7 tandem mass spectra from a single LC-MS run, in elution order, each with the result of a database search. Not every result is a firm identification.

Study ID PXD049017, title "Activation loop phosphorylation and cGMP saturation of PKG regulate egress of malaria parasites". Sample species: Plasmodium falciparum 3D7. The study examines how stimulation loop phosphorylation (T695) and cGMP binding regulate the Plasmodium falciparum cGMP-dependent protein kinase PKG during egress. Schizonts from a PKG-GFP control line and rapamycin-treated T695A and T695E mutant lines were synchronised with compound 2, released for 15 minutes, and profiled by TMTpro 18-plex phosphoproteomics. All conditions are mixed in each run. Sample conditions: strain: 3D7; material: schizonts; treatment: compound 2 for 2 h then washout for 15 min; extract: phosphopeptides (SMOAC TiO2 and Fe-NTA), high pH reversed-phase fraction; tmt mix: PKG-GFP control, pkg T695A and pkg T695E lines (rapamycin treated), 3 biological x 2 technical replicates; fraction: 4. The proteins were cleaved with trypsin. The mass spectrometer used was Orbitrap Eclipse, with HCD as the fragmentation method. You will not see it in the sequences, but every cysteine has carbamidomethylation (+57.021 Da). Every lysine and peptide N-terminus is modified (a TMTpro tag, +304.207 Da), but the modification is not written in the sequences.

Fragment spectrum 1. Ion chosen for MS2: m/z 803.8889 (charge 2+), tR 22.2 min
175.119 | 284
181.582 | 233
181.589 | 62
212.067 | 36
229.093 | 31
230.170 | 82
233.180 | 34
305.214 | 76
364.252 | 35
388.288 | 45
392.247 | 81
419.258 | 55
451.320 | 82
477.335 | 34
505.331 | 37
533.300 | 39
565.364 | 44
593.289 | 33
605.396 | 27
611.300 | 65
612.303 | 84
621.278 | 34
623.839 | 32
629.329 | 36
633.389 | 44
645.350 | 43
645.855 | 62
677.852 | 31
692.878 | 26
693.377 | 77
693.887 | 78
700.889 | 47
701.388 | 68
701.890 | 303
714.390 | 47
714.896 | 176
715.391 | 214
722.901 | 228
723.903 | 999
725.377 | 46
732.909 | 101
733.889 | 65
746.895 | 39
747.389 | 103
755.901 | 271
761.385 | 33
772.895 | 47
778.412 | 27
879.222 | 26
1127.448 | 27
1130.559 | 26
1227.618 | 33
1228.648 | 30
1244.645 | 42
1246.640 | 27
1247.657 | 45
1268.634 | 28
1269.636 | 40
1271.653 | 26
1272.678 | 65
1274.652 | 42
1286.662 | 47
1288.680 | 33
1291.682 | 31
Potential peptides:
1) SIQM[+15.9949]TS[+79.9663]NNRR - 60%
2) SIQM[+15.9949]T[+79.9663]SNNRR - 30%
The peaks do not settle the modification site.
Labelled peaks for the first candidate:
y1 +R 175.119
b1 +S 392.247
b2 +I 505.331
b3 +Q 633.389
a1 364.252
a2 477.335
a3 605.396
cleaved tag 305.214

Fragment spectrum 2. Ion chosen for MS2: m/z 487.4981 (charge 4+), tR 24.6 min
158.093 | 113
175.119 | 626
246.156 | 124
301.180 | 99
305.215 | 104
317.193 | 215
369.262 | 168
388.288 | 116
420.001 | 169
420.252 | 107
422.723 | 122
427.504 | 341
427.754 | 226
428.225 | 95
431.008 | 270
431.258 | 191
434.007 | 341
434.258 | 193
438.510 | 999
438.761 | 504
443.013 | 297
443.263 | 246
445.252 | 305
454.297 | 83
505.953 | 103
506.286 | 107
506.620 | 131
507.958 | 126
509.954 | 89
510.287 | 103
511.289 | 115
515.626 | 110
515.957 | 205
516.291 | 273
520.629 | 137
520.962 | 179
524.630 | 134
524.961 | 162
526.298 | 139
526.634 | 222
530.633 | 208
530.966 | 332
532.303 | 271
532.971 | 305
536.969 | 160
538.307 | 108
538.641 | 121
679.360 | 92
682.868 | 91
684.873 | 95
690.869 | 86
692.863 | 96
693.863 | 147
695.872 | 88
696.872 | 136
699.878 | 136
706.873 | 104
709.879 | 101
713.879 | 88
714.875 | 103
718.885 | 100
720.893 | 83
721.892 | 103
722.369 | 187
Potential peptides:
1) KTS[+79.9663]SSS[+79.9663]RQAAR - 35%
2) KTS[+79.9663]SS[+79.9663]SRQAAR - 20%
3) KTS[+79.9663]S[+79.9663]SSRQAAR - 15%
4) KT[+79.9663]SSSS[+79.9663]RQAAR - 10%
The peaks do not settle the modification site.
Labelled peaks for the first candidate:
y1 +R 175.119
y2 +A 246.156
y3 +A 317.193
y4 +Q 445.252
y5^2 +R 301.180
b1^2 +K 369.262
y1-NH3 158.093
y4-NH3 428.225
y8-H3PO4^2 422.723
b3-H3PO4^2 454.297
cleaved tag 305.215

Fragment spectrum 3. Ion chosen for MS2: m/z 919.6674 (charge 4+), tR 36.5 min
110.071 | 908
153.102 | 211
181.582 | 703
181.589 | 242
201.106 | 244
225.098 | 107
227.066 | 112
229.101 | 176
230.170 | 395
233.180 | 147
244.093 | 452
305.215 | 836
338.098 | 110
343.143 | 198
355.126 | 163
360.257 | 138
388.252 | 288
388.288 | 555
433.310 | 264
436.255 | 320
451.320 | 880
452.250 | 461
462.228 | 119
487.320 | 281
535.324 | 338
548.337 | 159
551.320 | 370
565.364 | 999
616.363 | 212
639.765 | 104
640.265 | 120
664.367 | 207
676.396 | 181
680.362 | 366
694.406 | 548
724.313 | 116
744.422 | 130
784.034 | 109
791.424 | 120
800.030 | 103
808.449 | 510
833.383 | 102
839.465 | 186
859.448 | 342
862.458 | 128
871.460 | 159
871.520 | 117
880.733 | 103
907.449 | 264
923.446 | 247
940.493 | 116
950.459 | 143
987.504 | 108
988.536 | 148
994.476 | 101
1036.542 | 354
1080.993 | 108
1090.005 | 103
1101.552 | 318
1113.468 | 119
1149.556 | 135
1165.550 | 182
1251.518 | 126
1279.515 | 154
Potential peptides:
1) M[+15.9949]VEQDAGNVHS[+79.9663]NNRDQNSNEPMNENK - 60%
2) M[+15.9949]VEQDAGNVHSNNRDQNS[+79.9663]NEPMNENK - 30%
The peaks do not settle the modification site.
Labelled peaks for the first candidate:
y1 +K 451.320
y2 +N 565.364
y3 +E 694.406
y4 +N 808.449
y6 +PM 1036.542
b1 +M[+15.9949] 452.250
b2 +V 551.320
b3 +E 680.362
b5 +QD 923.446
b6 +A 994.476
b8 +GN 1165.550
y1-H2O 433.310
y2-NH3 548.337
y3-H2O 676.396
y4-NH3 791.424
b2-CH4SO 487.320
b3-CH4SO 616.363
b4-CH4SO 744.422
b5-CH4SO 859.448
b7-CH4SO 987.504
b8-CH4SO 1101.552
DAG internal 244.093
PMN internal 343.143
immonium H 110.071
cleaved tag 305.215

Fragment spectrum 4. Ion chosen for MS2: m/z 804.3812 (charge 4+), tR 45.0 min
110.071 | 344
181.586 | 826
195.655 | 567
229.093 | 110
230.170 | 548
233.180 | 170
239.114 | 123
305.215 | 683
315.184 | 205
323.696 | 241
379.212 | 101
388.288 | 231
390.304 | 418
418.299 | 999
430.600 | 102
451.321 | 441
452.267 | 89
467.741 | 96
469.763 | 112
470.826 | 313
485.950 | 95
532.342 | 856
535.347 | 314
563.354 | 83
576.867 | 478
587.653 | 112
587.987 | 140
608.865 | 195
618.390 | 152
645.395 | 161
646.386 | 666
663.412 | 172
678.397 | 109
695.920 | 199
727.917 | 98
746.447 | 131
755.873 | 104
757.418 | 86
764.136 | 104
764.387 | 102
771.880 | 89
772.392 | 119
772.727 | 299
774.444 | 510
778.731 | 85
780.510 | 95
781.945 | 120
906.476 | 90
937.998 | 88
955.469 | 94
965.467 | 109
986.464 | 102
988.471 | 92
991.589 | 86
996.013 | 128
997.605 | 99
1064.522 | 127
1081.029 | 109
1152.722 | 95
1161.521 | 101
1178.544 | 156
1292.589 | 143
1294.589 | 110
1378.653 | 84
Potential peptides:
1) INNQCEDNS[+79.9663]EGDTHM[+15.9949]EGKK - 85%
2) INNQCEDNSEGDT[+79.9663]HM[+15.9949]EGKK - 15%
The peaks do not settle the modification site.
Labelled peaks for the first candidate:
y1 +K 451.321
y3^2 +GK 470.826
y4^2 +E 535.347
y5^2 +M[+15.9949] 608.865
y7^2 +TH 727.917
b1 +I 418.299
b2 +N 532.342
b3 +N 646.386
b4 +Q 774.444
b7 +CED 1178.544
b8 +N 1292.589
y5-CH4SO 1152.722
y5-CH4SO^2 576.867
y7-CH4SO^2 695.920
b4-NH3 757.418
b7-NH3 1161.521
a1 390.304
a3 618.390
a4 746.447
NN internal 229.093
TH internal 239.114
immonium H 110.071
cleaved tag 305.215

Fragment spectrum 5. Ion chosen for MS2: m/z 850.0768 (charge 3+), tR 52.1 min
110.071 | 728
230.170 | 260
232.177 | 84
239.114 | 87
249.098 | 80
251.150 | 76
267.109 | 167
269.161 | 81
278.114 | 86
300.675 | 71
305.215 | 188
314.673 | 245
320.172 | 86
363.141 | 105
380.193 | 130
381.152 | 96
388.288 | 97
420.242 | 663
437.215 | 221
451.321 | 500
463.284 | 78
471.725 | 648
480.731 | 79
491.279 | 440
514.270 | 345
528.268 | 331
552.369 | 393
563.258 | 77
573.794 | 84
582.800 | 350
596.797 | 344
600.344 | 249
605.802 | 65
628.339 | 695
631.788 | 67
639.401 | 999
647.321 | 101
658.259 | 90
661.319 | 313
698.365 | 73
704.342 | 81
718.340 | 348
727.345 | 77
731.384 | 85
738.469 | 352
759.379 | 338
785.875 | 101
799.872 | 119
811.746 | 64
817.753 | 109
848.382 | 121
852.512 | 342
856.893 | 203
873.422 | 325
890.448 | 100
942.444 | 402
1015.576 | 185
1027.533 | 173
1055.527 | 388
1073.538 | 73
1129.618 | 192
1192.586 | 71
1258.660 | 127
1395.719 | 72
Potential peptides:
1) DAHMNS[+79.9663]LHENYNVSTK - 99%
Labelled peaks:
y1 +K 451.321
y2 +T 552.369
y3 +S 639.401
y4 +V 738.469
y5 +N 852.512
y6 +Y 1015.576
y7 +N 1129.618
y8 +E 1258.660
y9 +H 1395.719
y9^2 698.365
b1 +D 420.242
b2 +A 491.279
b3 +H 628.339
b3^2 314.673
b4 +M 759.379
b4^2 380.193
b5 +N 873.422
b5^2 437.215
b6-H3PO4 942.444
b6-H3PO4^2 471.725
b7-H3PO4 1055.527
b7-H3PO4^2 528.268
b8-H3PO4 1192.586
b8-H3PO4^2 596.797
b9-H3PO4^2 661.319
b10-H3PO4^2 718.340
b11-H3PO4^2 799.872
b12-H3PO4^2 856.893
a2 463.284
a3 600.344
a4 731.384
HE-CO internal 239.114
HE-H2O internal 249.098
LH internal 251.150
HE internal 267.109
NY internal 278.114
HEN-H2O internal 363.141
HEN internal 381.152
immonium H 110.071
cleaved tag 305.215

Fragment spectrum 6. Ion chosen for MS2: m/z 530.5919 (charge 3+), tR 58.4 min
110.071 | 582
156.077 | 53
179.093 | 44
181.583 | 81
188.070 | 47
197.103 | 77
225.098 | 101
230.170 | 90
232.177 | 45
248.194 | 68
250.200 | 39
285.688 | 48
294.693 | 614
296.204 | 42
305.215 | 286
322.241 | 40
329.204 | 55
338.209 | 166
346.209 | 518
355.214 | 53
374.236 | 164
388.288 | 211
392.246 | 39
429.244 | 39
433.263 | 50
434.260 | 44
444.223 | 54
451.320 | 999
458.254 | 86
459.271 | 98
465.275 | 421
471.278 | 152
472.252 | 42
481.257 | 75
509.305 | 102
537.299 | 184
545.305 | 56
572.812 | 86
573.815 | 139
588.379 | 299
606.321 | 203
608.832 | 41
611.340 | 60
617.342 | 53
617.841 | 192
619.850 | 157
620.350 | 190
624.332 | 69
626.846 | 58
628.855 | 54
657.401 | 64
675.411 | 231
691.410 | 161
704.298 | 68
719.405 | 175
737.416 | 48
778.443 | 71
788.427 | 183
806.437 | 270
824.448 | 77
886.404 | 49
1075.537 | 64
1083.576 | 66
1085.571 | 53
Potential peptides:
1) S[+79.9663]YSLS[+79.9663]HK - 65%
2) S[+79.9663]YS[+79.9663]LSHK - 20%
3) SYS[+79.9663]LS[+79.9663]HK - 10%
The peaks do not settle the modification site.
Labelled peaks for the first candidate:
y1 +K 451.320
y2 +H 588.379
y2^2 294.693
y3-H3PO4 657.401
y3-H3PO4^2 329.204
b2-H3PO4 537.299
b3-H3PO4 624.332
b3-H2O 704.298
b4-H3PO4 737.416
a1 444.223
immonium H 110.071
cleaved tag 305.215

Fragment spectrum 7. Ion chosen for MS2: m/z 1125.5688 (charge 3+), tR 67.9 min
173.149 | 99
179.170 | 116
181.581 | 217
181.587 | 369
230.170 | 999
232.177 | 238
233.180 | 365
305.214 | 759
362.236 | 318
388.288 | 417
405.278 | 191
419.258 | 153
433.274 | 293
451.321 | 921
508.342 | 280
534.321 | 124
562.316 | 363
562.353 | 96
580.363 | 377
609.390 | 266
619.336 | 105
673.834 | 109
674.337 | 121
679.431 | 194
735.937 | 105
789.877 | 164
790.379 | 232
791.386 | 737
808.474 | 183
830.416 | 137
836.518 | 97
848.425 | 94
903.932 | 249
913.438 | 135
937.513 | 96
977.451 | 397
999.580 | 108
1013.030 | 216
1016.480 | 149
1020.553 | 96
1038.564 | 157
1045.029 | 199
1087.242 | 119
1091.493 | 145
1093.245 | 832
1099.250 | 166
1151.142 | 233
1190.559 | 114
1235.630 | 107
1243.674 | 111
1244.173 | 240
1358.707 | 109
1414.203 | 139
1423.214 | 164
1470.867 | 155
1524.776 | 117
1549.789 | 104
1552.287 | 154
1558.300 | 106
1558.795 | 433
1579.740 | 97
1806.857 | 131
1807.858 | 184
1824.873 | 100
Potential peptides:
1) GAEGGDADNVRYS[+79.9663]IDKTEEVEK - 99%
Labelled peaks:
y1 +K 451.321
y2 +E 580.363
y3 +V 679.431
y4 +E 808.474
y5 +E 937.513
y6 +T 1038.564
y7 +K 1470.867
y7^2 735.937
b1 +G 362.236
b2 +A 433.274
b3 +E 562.316
b4 +G 619.336
b6 +GD 791.386
b8 +AD 977.451
b9 +N 1091.493
b10 +V 1190.559
b11^2 +R 673.834
y2-H2O 562.353
y6-H2O 1020.553
y16-H3PO4^2 1243.674
b13-H3PO4^2 789.877
b15-H3PO4 1806.857
b15-H3PO4^2 903.932
a2 405.278
a3 534.321
cleaved tag 305.214
b11^2+i 674.337
b13-H3PO4^2+i 790.379
y16-H3PO4^2+i 1244.173
b15-H3PO4+i 1807.858